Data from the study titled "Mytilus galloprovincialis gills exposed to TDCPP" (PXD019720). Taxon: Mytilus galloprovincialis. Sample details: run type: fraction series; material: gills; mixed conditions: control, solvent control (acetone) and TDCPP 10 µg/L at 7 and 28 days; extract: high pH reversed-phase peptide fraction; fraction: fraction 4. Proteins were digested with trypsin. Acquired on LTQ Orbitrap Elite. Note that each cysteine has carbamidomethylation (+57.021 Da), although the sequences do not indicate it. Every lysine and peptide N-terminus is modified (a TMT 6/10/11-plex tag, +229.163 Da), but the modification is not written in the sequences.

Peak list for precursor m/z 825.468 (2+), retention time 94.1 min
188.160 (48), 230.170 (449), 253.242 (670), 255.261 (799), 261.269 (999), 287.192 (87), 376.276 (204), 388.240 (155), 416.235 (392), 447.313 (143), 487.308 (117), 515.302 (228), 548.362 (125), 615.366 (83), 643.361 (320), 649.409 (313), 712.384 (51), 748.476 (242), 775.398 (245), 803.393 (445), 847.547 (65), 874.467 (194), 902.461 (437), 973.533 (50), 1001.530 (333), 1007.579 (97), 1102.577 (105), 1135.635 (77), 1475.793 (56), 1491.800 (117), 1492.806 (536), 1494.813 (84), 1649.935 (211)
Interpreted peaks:
ion	m/z
y1	376.276
y2	447.313
y3	548.362
y4	649.409
y5	748.476
y6	847.547
y7	1007.579
y8	1135.635
b1	287.192
b2	416.235
b3	515.302
b4	643.361
b5	803.393
b6	902.461
b7	1001.530
b8	1102.577
a2	388.240
a3	487.308
a4	615.366
a5	775.398
a6	874.467
a7	973.533
precursor	1649.935
cleaved tag	230.170
Candidates, best first:
- GEVQCVVTTAK (99%)
Modifications: only the fixed ones | Calculated monoisotopic mass: 1648.9224 Da | Explained intensity: 60% | Source protein: Oligomycin sensitivity conferral protein (MGAL_10B052237, A0A8B6F8A8)